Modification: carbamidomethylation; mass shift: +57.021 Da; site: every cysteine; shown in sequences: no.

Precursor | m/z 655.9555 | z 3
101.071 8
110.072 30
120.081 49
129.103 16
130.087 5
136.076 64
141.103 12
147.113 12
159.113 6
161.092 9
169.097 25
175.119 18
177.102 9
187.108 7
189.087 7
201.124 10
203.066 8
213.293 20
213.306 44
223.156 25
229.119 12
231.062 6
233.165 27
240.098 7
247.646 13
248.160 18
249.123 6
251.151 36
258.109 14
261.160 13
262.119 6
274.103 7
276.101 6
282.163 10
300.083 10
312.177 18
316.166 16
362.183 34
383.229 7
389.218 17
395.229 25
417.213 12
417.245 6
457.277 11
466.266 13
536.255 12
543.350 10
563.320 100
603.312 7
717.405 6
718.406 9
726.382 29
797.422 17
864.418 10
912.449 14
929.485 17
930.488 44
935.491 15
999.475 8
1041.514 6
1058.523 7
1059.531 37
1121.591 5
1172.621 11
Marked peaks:
147.113 y1 +K
248.160 y2 +T
395.229 y3 +F
466.266 y4 +A
563.320 y5 +P
282.163 y5²⁺
726.382 y6 +Y
797.422 y7 +A
912.449 y8 +D
999.475 y9 +S
261.160 b2 +FL
389.218 b3 +Q
536.255 b4 +M[+15.9949]
129.103 y1-H2O
130.087 y1-NH3
233.165 a2
274.103 internal SDA
316.166 internal PAF
417.213 internal PAFT
101.071 imm(Q)
120.081 imm(F)
136.076 imm(Y)
Assignment: FLQM[+15.9949]SNDDSDAYPAFTK [high]
Chemical formula: C86H124N20O31S
Error: -0.8 ppm
Share of listed intensity explained: 45%
Backbone bonds with an ion: 12 of 16
Protein: 2-oxoglutarate dehydrogenase-like, mitochondrial (OGDHL, Q9ULD0)

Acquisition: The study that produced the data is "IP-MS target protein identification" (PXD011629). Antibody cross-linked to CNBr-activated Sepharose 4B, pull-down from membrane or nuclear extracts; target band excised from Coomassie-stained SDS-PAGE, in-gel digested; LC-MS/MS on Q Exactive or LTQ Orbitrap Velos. Recorded for this sample: material: SDS-PAGE gel band of immunoprecipitate; treatment: immunoprecipitation with monoclonal antibody; extract: antibody pull-down, in-gel digest. The digest was prepared with trypsin. Fragmentation mode: HCD.